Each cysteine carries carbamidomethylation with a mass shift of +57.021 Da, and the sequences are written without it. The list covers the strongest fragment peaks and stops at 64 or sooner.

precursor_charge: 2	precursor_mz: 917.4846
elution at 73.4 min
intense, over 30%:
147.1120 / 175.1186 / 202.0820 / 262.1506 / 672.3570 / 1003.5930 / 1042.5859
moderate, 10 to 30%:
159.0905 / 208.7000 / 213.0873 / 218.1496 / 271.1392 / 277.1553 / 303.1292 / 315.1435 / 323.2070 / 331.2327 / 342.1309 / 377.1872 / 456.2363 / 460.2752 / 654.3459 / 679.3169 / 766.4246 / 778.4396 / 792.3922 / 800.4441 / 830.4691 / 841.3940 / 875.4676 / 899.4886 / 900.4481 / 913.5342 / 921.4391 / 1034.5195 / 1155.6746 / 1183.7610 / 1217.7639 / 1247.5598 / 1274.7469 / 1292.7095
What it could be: {"SNTPAAHLEIKPDELAK": 0.99}
PTMs: none; Monoisotopic mass: 1832.9632 Da; Error: -4.7 ppm; Bonds covered: 12 of 16; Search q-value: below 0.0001; Order not shown by the fragments: S1-N2, P4-A6, P12-D13
Explained peaks:
  672.3570 y6
  202.0820 b2
  147.1120 y1
  1042.5859 y9
  921.4391 b9
  460.2752 y4
  342.1309 internal PDE
  1292.7095 y11
  1155.6746 y10
  913.5342 y8
  800.4441 y7
  1034.5195 b10
  766.4246 y14^2
  331.2327 y3
  218.1496 y2
  792.3922 b8
  679.3169 b7
  303.1292 b3
  654.3459 y6-H2O
  213.0873 internal PD

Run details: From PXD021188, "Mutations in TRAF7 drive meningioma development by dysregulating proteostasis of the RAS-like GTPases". Source organism: Homo sapiens. The digestion used trypsin. Instrument for these spectra: Q Exactive HF.